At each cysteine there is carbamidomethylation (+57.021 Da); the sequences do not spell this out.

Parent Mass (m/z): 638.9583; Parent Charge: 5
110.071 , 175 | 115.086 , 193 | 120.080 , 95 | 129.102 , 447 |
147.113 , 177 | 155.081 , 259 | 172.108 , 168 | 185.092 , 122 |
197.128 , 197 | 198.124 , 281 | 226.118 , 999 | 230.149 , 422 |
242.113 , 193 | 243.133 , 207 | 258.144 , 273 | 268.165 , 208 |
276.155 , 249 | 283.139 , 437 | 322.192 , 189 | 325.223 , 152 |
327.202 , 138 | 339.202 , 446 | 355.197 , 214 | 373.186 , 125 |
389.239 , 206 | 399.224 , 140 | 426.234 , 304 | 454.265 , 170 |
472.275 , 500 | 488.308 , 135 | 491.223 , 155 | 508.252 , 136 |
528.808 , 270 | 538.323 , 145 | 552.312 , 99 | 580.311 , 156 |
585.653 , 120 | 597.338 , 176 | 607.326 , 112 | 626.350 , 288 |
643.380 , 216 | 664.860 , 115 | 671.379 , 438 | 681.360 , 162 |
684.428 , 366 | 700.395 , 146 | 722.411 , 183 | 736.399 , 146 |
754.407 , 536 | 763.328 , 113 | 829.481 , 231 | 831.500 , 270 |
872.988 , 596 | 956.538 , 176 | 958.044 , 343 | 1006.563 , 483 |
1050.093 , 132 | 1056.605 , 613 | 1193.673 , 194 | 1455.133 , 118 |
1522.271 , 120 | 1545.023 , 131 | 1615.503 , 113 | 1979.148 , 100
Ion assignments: 147.113 = y1+; 276.155 = y2+; 389.239 = y3+; 488.308 = y4+; 684.428 = y6+; 831.500 = y7+; 1056.605 = y9+; 528.808 = y9++; 1193.673 = y10+; 597.338 = y10++; 722.411 = y12++; 829.481 = y14++; 872.988 = y15++; 958.044 = y17++; 1006.563 = y18++; 671.379 = y18+++; 1050.093 = y19++; 700.395 = y19+++; 230.149 = b2+; 472.275 = b4+; 626.350 = b6+; 754.407 = b7+; 426.234 = b8++; 129.102 = y1-H2O+; 258.144 = y2-H2O+; 325.223 = b3-H2O+; 454.265 = b4-H2O+; 736.399 = b7-H2O+; 155.081 = internal PG; 185.092 = internal SP; 197.128 = internal PV; 198.124 = internal QP-CO; 226.118 = internal QP; 242.113 = internal SPG; 243.133 = internal LE; 268.165 = internal PGI; 283.139 = internal PGQ; 339.202 = internal PQL; 355.197 = internal LSPG; 373.186 = internal PQF; 508.252 = internal PGQPQ; 538.323 = internal PVVIE; 580.311 = internal PQLSPG; 110.071 = imm(H); 120.080 = imm(F)
Call: TKLEPGQPQLSPGISTIHLHPQFPVVIEK [99%]
Modified residues: none
Formula: C147H236N38O41
Bond coverage: 19 of 28
Precursor neutral mass: 3189.755 Da
Order not shown by the fragments: T1-K2, L3-E4, P5-G6, Q9-L10, G13-I14, T16-I17, H18-L19, P21-Q22, P24-V25

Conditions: This sample is of Homo sapiens origin. Proteolysis: trypsin. Note that fragmentation was by HCD.